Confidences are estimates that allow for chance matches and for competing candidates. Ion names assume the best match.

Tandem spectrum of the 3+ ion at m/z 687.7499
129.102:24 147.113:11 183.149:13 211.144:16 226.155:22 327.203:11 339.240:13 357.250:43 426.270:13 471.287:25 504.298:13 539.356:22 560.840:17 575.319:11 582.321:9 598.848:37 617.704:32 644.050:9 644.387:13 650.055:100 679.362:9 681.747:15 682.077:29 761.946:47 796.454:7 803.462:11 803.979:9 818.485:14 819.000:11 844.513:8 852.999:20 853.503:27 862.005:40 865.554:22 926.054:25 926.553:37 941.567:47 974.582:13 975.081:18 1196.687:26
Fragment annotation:
147.113,y1+ +K
357.250,y3+ +PI
844.513,y8+
941.567,y9+ +P
471.287,y9++
1196.687,y12+ +PSA
598.848,y12++
761.946,y15++ +PTK
818.485,y16++ +L
862.005,y17++ +S
926.054,y18++ +K
617.704,y18+++
974.582,y19++ +P
650.055,y19+++
211.144,b2+ +IP
339.240,b3+ +K
426.270,b4+ +S
539.356,b5+ +L
865.554,b8+ +PTK
560.840,b11++ +PSA
803.462,b16++
852.999,b17++ +V
129.102,y1-H2O+
183.149,a2+
681.747,prec-H2O+++
682.077,prec-NH3+++
226.155,int(PK)
327.203,int(PTK)
582.321,int(PTKPSA)
853.503,b17++ isotope
926.553,y18++ isotope
975.081,y19++ isotope
Rank 1: IPKSLPTKPSAPSTSIVPIK
Conf.: confident, 99%
Mods: none; Chemical formula: C95H165N23O27; Monoisotopic mass: 2060.2245 Da; Precursor error: +1.6 ppm; Explained intensity: 91%; Observed mass: 2060.228 Da; Residues whose order the peaks leave open: P6-K8, P9-A11, S13-I16, P18-I19

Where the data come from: Sample details: run type: standard. Precursor fragmentation: HCD. The peptides are synthetic standards.